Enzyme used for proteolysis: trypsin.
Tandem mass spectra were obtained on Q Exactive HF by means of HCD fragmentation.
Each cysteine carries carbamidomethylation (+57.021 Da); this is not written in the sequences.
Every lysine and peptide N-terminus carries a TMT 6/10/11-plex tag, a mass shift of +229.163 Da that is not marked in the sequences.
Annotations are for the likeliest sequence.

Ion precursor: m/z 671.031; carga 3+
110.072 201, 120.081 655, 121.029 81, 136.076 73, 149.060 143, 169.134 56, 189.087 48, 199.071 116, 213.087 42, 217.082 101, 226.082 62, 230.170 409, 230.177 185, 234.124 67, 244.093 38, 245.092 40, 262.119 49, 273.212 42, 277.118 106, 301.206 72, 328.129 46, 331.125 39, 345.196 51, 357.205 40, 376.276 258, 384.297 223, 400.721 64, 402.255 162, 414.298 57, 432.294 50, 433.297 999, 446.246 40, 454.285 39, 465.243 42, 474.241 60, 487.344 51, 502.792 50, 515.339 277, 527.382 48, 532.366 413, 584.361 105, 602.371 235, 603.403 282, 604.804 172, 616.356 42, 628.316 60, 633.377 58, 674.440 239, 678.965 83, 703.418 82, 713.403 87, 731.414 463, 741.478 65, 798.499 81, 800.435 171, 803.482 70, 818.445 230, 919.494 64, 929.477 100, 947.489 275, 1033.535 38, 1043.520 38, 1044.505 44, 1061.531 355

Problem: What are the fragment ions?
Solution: 433.297: y2, 120.081: immonium F, 731.414: b5, 532.366: y3, 230.170: tag ion, 1061.531: b8, 603.403: y4, 515.339: b3, 947.489: b7, 376.276: y1, 674.440: y5, 602.371: b4, 818.445: b6, 800.435: b6-H2O, 402.255: b2, 199.071: internal SE-H2O, 277.118: internal FE, 584.361: b4-H2O, 217.082: internal SE, 929.477: b7-H2O, 713.403: b5-H2O, 703.418: a5, 301.206: b1, 803.482: y6, 234.124: internal NF-CO, 919.494: a7, 226.082: internal EN-H2O, 487.344: a3, 262.119: internal NF, 189.087: internal SE-CO, 1044.505: b8-NH3, 273.212: a1, 331.125: internal SEN, 244.093: internal EN, 1033.535: a8, 1043.520: b8-H2O

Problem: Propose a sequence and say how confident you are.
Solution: ATLSESENFEAAVGK (firm, 99%)